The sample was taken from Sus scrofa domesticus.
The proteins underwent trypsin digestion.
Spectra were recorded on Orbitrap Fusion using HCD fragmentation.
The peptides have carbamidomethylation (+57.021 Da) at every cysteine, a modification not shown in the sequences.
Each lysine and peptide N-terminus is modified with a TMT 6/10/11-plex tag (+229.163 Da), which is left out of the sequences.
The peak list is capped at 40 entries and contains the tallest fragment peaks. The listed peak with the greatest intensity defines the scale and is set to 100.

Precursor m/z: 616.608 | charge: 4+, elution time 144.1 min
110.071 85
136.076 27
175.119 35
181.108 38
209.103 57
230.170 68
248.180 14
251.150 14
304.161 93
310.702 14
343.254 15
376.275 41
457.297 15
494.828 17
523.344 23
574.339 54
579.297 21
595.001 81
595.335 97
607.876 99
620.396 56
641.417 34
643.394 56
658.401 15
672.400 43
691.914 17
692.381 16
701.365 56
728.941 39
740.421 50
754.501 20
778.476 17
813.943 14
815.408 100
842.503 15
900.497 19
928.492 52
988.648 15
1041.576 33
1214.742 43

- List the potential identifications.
  LNEDNLLHAPEFVIKPR 99%

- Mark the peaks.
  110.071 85 imm. H
136.076 27 unassigned
175.119 35 y1
181.108 38 unassigned
209.103 57 unassigned
230.170 68 intact tag
248.180 14 unassigned
251.150 14 unassigned
304.161 93 unassigned
310.702 14 unassigned
343.254 15 b1
376.275 41 unassigned
457.297 15 b2
494.828 17 y6 2+
523.344 23 unassigned
574.339 54 unassigned
579.297 21 unassigned
595.001 81 unassigned
595.335 97 unassigned
607.876 99 y8 2+
620.396 56 unassigned
641.417 34 unassigned
643.394 56 y9 2+
658.401 15 unassigned
672.400 43 unassigned
691.914 17 unassigned
692.381 16 unassigned
701.365 56 b4
728.941 39 unassigned
740.421 50 unassigned
754.501 20 unassigned
778.476 17 unassigned
813.943 14 unassigned
815.408 100 b5
842.503 15 unassigned
900.497 19 a6
928.492 52 b6
988.648 15 y6
1041.576 33 b7
1214.742 43 y8

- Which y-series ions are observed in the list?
  y1, y6, y8 and y9.

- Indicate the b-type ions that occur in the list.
  b1, b2, b4, b5, b6 and b7.

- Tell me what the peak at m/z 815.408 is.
  The ion at m/z 815.408 is b5, corresponding to the first 5 residues (LNEDN), charge 1+.

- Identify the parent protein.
  Myomesin-1 (MYOM1, A0A480KXA1), residues 236 to 252 (shared; other genes: 2).